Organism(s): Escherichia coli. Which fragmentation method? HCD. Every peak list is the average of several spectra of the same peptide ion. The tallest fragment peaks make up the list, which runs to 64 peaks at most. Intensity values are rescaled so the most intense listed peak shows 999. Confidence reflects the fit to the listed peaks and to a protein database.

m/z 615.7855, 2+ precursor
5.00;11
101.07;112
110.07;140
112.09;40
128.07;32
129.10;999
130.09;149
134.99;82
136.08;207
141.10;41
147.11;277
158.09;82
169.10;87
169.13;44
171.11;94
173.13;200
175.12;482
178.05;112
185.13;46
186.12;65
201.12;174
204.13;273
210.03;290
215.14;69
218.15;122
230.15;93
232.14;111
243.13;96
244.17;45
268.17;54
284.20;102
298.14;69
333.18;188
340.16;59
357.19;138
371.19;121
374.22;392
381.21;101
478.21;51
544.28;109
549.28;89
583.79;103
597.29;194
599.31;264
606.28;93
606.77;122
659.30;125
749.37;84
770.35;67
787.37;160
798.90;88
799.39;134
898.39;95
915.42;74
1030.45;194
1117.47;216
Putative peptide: LSDQQDYYAK
Certainty: 99%
Mods: none; Bond coverage: 9 of 9; Stretches of unproven order: none
Annotated peaks:
y1	147.11
y2	218.15
y3	381.21
y4	544.28
y5	659.30
y6	787.37
y7	915.42
y8	1030.45
y9	1117.47
b2	201.12
y1-H2O	129.10
y1-NH3	130.09
y7-NH3	898.39
b3-H2O	298.14
a2	173.13
immonium Q	101.07
immonium Y	136.08